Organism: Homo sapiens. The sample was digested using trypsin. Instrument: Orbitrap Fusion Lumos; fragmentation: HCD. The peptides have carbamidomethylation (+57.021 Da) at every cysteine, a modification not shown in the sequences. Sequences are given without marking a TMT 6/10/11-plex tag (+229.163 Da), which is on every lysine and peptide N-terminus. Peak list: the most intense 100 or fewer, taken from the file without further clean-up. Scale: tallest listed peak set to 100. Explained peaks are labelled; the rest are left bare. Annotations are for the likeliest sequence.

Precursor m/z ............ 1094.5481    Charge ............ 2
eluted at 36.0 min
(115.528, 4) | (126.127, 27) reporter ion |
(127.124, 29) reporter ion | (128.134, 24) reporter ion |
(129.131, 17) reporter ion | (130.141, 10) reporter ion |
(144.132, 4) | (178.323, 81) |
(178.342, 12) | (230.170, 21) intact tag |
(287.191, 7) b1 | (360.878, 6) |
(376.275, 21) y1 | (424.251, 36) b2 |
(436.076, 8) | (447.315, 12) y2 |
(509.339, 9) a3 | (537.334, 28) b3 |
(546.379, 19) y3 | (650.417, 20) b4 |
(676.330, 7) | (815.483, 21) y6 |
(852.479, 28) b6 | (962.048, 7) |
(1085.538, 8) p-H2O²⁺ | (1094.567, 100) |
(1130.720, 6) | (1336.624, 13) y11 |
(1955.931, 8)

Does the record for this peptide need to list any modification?
Nope.

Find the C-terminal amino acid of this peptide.
It is lysine (K).

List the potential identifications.
GHIISDGGCSCPGDVAK (99%)

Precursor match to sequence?
The m/z calculates to 1094.5482, so the error is -0.1 ppm.